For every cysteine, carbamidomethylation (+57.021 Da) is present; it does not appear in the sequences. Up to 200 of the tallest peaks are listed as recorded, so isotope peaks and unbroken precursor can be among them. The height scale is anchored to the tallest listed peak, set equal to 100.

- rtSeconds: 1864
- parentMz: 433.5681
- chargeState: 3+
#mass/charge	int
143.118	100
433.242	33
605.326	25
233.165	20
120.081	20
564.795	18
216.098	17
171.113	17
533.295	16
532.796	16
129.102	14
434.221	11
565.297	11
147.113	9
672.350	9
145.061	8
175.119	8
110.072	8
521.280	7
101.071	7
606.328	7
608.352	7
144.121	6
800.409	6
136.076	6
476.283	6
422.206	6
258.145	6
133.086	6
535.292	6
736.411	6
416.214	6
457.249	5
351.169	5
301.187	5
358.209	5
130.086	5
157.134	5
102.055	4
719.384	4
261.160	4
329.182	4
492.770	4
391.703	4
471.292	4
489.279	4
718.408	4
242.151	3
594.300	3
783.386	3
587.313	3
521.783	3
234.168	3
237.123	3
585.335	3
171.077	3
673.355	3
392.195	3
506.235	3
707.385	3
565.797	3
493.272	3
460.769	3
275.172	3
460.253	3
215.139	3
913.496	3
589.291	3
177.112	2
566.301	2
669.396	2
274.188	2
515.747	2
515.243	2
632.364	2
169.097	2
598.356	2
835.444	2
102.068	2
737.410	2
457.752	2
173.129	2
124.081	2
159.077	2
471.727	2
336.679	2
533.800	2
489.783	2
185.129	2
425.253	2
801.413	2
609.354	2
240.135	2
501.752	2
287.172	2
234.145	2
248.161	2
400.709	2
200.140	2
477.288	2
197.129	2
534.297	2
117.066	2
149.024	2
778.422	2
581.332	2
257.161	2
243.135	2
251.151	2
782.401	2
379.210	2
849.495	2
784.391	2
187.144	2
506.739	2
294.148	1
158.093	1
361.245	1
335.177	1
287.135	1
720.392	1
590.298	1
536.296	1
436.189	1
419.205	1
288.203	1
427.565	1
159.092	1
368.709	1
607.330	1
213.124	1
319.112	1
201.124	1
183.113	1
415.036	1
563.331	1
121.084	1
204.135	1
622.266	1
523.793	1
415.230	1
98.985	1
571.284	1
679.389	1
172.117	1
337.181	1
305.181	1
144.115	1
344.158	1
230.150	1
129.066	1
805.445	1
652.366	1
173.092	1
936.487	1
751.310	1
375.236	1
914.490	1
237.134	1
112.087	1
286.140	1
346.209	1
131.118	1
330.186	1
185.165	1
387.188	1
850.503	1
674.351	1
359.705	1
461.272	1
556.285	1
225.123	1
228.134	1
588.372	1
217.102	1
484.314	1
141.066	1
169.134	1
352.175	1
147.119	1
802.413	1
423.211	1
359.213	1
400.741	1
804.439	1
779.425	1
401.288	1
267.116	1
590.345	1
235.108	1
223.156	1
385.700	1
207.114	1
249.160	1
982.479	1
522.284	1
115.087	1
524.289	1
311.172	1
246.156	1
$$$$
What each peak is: immonium Q 101.071 | immonium H 110.072 | y1-H2O 129.102 | y1-NH3 130.086 | a2 143.118 | a2 13C 144.121 | y1 147.113 | b2 171.113 | b2 13C 172.117 | int(SGA) 216.098 | int(SGA) 13C 217.102 | a3 230.150 | b3-H2O 240.135 | int(GAI) 242.151 | b3 258.145 | y3-CH4SO 287.172 | y2 294.148 | int(ISGA) 329.182 | int(ISGA) 13C 330.186 | y6^2+ 336.679 | y6^2+ 13C 337.181 | y3 351.169 | y3 13C 352.175 | y4-CH4SO 358.209 | y4-CH4SO 13C 359.213 | y7-CH4SO^2+ 368.709 | int(IQH) 379.210 | y7-NH3^2+ 392.195 | y7^2+ 400.709 | y4 422.206 | y4 13C 423.211 | y8-CH4SO^2+ 425.253 | parent-H2O^3+ 427.565 | y8^2+ 457.249 | y8^2+ 13C 457.752 | y9-CH4SO^2+ 460.769 | y9-CH4SO^2+ 13C 461.272 | y5-CH4SO 471.292 | y10-CH4SO^2+ 489.279 | y10-CH4SO^2+ 13C 489.783 | y9^2+ 492.770 | y9^2+ 13C 493.272 | y10^2+ 521.280 | y10^2+ 13C 521.783 | y10^2+ 13C2 522.284 | y11-CH4SO^2+ 532.796 | y11-CH4SO^2+ 13C 533.295 | y11-CH4SO^2+ 13C2 533.800 | y11-CH4SO^2+ 13C3 534.297 | y5 535.292 | y5 13C 536.296 | y11-NH3^2+ 556.285 | y11^2+ 564.795 | y11^2+ 13C 565.297 | y11^2+ 13C2 565.797 | y11^2+ 13C3 566.301 | y6-CH4SO 608.352 | y6-CH4SO 13C 609.354 | y6 672.350 | y6 13C 673.355 | y7-CH4SO 736.411 | y7-CH4SO 13C 737.410 | y7-NH3 783.386 | y7-NH3 13C 784.391 | y7 800.409 | y7 13C 801.413 | y7 13C2 802.413 | y8-CH4SO 849.495 | y8-CH4SO 13C 850.503 | y8 913.496
Ranked matches:
1) GISGAIQHLAGM[Oxidation]K (prob. 0.99)
PTMs: oxidation on M12
Elemental formula: C55H95N17O17S
Intensity explained: 54%
Bonds covered: 11 of 12
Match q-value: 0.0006
Cleavage: one end was not made by the enzyme
Residues whose order the peaks leave open: G1-I2

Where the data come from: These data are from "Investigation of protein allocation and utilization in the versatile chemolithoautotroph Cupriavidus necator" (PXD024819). organism=Cupriavidus necator H16. Recorded for this sample: strain: H16 (DSM 428); genome: GCA_000009285.2; material: whole cells; setting: chemostat steady state; medium: minimal medium, ammonium limitation (fructose carbon source); dilution rate: 0.25 per hour. Cleaved with trypsin. Mass spectrometer Q Exactive HF, fragmentation HCD.